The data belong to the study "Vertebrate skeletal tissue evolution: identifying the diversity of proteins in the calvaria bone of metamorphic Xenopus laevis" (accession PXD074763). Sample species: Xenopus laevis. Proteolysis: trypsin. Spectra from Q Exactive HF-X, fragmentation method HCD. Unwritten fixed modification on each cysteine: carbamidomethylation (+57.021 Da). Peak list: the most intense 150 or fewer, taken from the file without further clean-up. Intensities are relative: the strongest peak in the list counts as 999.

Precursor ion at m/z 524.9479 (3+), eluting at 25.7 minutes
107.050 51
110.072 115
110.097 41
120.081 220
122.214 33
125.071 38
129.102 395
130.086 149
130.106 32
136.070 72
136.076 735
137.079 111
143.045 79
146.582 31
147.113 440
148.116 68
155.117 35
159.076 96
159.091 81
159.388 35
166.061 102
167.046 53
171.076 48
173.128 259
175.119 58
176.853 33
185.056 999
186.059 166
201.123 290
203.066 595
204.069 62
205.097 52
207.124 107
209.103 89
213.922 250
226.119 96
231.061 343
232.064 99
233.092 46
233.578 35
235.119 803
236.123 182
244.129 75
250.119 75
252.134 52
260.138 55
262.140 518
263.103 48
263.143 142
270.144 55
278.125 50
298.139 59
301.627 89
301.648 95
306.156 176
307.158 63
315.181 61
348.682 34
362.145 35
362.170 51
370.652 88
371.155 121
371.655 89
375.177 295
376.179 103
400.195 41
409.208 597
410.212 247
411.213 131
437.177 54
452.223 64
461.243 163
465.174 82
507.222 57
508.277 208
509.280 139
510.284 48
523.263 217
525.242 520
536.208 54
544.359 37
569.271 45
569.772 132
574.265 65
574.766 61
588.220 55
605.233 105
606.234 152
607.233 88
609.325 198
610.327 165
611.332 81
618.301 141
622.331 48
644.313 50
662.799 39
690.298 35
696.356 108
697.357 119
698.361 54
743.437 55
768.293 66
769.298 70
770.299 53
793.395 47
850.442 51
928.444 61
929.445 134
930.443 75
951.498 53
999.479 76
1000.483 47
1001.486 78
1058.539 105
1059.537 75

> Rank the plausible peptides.
VTWKPAPGNVANYR
Est. probability: 98%
Competing matches: none

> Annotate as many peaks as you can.
136.076 Imm-Y; 137.079 Imm-Y M+1; 159.091 Imm-W; 173.128 a2; 175.119 y1; 201.123 b2; 226.119 internal-APG; 452.223 y3; 523.263 y4; 609.325 b12-H2O^2+; 622.331 y5; 793.395 y7; 951.498 b9; 1058.539 y10; 1059.537 y10 M+1

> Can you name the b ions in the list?
b2 and b9.